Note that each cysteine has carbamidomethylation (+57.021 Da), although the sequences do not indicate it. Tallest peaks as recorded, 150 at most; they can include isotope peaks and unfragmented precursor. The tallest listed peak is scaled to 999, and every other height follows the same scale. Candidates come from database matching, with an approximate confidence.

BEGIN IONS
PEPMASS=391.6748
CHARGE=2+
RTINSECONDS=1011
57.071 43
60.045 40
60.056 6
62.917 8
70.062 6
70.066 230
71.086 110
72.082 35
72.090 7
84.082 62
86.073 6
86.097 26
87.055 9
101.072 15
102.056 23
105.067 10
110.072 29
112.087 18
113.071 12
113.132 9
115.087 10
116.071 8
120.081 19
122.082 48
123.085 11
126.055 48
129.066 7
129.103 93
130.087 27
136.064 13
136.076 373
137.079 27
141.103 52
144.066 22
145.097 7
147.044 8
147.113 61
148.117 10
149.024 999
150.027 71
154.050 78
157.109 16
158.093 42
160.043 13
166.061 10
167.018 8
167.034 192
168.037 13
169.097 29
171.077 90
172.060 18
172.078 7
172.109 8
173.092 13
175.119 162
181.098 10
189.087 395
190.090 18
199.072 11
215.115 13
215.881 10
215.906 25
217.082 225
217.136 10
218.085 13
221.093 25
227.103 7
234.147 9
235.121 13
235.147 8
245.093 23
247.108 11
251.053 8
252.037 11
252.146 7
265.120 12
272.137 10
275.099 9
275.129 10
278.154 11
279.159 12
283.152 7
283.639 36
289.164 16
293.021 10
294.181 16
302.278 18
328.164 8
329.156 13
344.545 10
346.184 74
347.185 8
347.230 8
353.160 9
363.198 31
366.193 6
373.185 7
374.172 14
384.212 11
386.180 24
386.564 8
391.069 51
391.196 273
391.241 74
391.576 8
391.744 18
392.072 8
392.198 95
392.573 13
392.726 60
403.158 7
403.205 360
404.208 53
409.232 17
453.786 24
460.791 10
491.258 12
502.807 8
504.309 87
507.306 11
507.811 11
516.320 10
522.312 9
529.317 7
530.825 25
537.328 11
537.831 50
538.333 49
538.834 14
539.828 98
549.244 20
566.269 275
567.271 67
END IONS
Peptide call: SEYGGGGR (very strong, 98%)
PTMs: none
Chemical formula: C31H47N11O13
Calculated mass: 781.3355 Da
Mass error: -0.6 ppm
Matched intensity: 37%
Backbone bonds with an ion: 5 of 7
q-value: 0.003
Precursor neutral mass: 781.335 Da
Fragment annotation: a1 = 60.045; Imm-E = 102.056; Imm-R-NH3 = 112.087; Imm-Y = 136.076; Imm-Y 13C = 137.079; y1-H2O = 157.109; y1-NH3 = 158.093; y1 = 175.119; a2 = 189.087; a2 13C = 190.090; b2-H2O = 199.072; y2-NH3 = 215.115; b2 = 217.082; b2 13C = 218.085; int. YG = 221.093; y3-NH3 = 272.137; y6-NH3²⁺ = 275.129; y6²⁺ = 283.639; y3 = 289.164; y4-NH3 = 329.156; y4 = 346.184; y4 13C = 347.185; y5-NH3 = 386.180; y5 = 403.205; y5 13C = 404.208; y6-NH3 = 549.244; y6 = 566.269; y6 13C = 567.271

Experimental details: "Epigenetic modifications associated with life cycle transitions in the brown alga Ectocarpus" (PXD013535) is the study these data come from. This one is from Ectocarpus siliculosus. Proteins were subjected to digestion with trypsin. These are HCD spectra acquired on Q Exactive HF-X.